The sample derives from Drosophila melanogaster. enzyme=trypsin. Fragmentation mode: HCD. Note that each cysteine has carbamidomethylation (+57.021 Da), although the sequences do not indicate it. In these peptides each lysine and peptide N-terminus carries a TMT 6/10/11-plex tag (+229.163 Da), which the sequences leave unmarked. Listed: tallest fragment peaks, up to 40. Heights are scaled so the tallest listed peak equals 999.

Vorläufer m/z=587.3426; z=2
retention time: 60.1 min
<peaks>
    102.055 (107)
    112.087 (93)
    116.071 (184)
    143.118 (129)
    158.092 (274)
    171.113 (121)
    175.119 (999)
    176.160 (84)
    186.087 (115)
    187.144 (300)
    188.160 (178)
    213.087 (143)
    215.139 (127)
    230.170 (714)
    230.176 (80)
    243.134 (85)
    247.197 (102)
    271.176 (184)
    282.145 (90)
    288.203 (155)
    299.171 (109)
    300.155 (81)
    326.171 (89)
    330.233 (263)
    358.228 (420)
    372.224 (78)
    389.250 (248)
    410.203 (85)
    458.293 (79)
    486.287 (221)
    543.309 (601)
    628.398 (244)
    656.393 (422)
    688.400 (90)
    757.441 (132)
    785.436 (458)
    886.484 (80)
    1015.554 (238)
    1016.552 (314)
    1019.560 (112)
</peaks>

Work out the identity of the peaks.
102.055: Imm-E, 112.087: Imm-R-NH3, 143.118: internal GL-CO, 158.092: y1-NH3, 171.113: internal GL, 175.119: y1, 186.087: internal QG, 187.144: internal TI-CO, 215.139: internal TI, 230.170: tag ion, 243.134: internal LE, 271.176: y2-NH3, 282.145: internal GLE-H2O, 288.203: y2, 299.171: internal QGL, 300.155: internal GLE, 330.233: a1, 358.228: b1, 372.224: y3-NH3, 389.250: y3, 458.293: a2, 486.287: b2, 543.309: b3, 628.398: a4, 656.393: b4, 688.400: y6, 757.441: a5, 785.436: b5, 886.484: b6

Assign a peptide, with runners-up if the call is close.
QQGLETIR (99%)

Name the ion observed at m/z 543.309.
Ion: b3. m/z: 543.309. Corresponds to the first 3 residues (QQG), charge 1+.

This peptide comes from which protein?
Branchpoint-bridging protein (SF1, Q9VEJ1), residues 208 to 215; it is shared, with other genes numbering 1.

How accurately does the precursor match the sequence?
Theoretical m/z = 587.3431, thus error = -0.8 ppm.

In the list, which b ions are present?
b1, b2, b3, b4, b5 and b6.